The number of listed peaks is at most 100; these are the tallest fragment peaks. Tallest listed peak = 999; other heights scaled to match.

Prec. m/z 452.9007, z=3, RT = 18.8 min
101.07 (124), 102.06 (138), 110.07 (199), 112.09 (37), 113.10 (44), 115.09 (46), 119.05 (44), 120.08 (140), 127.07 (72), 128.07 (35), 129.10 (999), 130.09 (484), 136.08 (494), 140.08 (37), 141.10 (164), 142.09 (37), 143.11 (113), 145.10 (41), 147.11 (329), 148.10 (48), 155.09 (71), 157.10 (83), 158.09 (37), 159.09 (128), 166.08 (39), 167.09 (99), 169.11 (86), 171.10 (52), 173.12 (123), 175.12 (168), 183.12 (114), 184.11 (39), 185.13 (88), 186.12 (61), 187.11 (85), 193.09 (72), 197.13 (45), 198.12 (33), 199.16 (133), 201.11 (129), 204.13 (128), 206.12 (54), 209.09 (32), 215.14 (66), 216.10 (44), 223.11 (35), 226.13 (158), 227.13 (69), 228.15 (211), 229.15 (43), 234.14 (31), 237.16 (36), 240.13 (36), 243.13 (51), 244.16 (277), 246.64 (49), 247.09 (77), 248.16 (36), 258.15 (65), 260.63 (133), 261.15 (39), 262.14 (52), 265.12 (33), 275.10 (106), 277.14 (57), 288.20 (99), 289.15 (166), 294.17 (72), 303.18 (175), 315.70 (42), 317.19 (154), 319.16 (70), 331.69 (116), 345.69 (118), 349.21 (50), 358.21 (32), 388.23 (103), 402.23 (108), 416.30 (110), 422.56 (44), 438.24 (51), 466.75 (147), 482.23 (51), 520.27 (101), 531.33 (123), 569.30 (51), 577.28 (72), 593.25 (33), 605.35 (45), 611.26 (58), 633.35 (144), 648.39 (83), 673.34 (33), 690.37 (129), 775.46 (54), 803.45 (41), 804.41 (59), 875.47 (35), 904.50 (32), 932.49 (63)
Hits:
1. HRPE[Carbamidomethyl]LIEYDK (0.50)
2. HRPELIEYD[Carbamidomethyl]K (0.10)
3. HRPELIEYDK[Carbamidomethyl] (0.10)
The site of the modification is ambiguous.
Neutral mass: 1355.680 Da
Labelled peaks under the best match:
y1 147.11
y2 262.14
b2 294.17
b4 577.28
b4^2+ 289.15
b5 690.37
b5^2+ 345.69
b6 803.45
b6^2+ 402.23
b7 932.49
b7^2+ 466.75
y1-H2O 129.10
y1-NH3 130.09
b2-NH3 277.14
b3-H2O^2+ 187.11
b5-NH3 673.34
a6 775.46
a7 904.50
E immonium 102.06
H immonium 110.07
R-NH3 immonium 112.09
Y immonium 136.08

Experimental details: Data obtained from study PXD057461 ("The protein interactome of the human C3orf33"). Derived from Homo sapiens. The sample: strain: U2OS; material: cells; genotype: stable expression of 3xFlag-tagged C3orf33; treatment: anti-Flag affinity purification; medium: DMEM high glucose with 10% FBS; extract: anti-Flag bead eluate (3xFlag peptide competition). Protease for the digest: trypsin. Acquisition was done on Q Exactive.